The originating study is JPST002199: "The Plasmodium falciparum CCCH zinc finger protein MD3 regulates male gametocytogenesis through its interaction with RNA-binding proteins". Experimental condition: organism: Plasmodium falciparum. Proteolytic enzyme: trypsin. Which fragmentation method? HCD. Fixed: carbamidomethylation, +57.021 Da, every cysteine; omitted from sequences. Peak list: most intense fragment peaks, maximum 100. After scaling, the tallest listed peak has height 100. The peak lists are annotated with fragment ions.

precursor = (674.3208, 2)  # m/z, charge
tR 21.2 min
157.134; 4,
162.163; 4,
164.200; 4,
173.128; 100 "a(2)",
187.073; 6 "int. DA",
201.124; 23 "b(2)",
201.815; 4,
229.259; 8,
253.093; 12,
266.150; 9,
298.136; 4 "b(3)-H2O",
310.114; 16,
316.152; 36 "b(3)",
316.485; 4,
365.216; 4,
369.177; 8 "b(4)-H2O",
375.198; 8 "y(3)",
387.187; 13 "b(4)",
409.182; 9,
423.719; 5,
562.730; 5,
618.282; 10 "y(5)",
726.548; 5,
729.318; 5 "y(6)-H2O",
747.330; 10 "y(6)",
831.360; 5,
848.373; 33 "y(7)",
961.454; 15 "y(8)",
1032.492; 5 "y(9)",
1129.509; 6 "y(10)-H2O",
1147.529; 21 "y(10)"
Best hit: SIDALTENENNK 0.99
Mods: none
Calculated mass: 1346.6314 Da
Error: -3.2 ppm
Matched intensity: 75%
Bond coverage: 7 of 11
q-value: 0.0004
Precursor neutral mass: 1346.627 Da